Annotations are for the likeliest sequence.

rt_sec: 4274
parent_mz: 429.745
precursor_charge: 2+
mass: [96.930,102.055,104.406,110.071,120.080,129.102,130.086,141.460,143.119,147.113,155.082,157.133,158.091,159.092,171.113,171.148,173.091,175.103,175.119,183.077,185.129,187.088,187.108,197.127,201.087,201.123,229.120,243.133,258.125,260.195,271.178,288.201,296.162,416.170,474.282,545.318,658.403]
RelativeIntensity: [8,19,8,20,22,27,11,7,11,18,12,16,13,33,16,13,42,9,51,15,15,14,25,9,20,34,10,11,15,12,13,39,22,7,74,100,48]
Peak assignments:
y1 +R	175.119
y2 +I	288.201
y3 +W	474.282
y4 +A	545.318
y5 +L	658.403
b2 +EA	201.087
y1-NH3	158.091
y2-NH3	271.178
b2-H2O	183.077
b3-H2O	296.162
a1	102.055
a2	173.091
internal AL-CO	157.133
internal AL	185.129
internal AW	258.125
imm(W)	159.092
Proposed sequence: EALAWIR
Certainty: firm, 99%
Modifications: none
Theoretical neutral mass: 857.4759 Da
Cleavages seen: 5 of 6
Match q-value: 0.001
From protein: Response regulator containing an atypical phosphorylation pocket (Rmet_2966, Q1LJ37)
Protein's organism: Cupriavidus metallidurans
Order not shown by the fragments: E1-A2

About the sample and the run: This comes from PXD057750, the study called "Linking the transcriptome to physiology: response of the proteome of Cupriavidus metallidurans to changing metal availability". The biological material was derived from Cupriavidus metallidurans CH34. Recorded for this sample: medium: Tris-buffered mineral salt medium with sodium gluconate. The proteins were cleaved with trypsin. Data were collected with HCD fragmentation on Orbitrap Exploris 480.